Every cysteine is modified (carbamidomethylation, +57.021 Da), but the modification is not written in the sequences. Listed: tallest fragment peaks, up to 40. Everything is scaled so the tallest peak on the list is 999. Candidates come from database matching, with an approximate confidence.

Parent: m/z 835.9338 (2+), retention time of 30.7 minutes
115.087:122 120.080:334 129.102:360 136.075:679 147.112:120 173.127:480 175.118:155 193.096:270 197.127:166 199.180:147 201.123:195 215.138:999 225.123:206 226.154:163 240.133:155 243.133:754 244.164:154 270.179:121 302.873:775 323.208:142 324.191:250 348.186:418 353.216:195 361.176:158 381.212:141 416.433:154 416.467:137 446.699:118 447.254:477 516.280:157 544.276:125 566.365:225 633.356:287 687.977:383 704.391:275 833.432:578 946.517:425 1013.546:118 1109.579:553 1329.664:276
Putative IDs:
* ELVGYYIEASVVGSGK	0.99
PTMs: none
Precursor mass error: -1.9 ppm
Bond coverage: 10 of 15
Species: Mus musculus
Identified fragments:
y1 +K	147.112
y4 +GSG	348.186
y5 +V	447.254
y7 +SV	633.356
y8 +A	704.391
y9 +E	833.432
y10 +I	946.517
y11 +Y	1109.579
y13 +GY	1329.664
b2 +EL	243.133
y1-H2O	129.102
b2-H2O	225.123
b3-H2O	324.191
b4-H2O	381.212
b5-H2O	544.276
a2	215.138
int. LVG	270.179
imm Y	136.075

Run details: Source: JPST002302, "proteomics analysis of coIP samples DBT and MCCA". The sample was obtained from Mus musculus. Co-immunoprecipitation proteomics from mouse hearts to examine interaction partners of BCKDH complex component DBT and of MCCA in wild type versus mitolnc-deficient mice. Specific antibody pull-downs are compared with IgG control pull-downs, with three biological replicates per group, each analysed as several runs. Sample details: treatment: anti-DBT antibody pull-down. The digest was prepared with trypsin. Spectra were acquired by HCD fragmentation; the instrument was Q Exactive.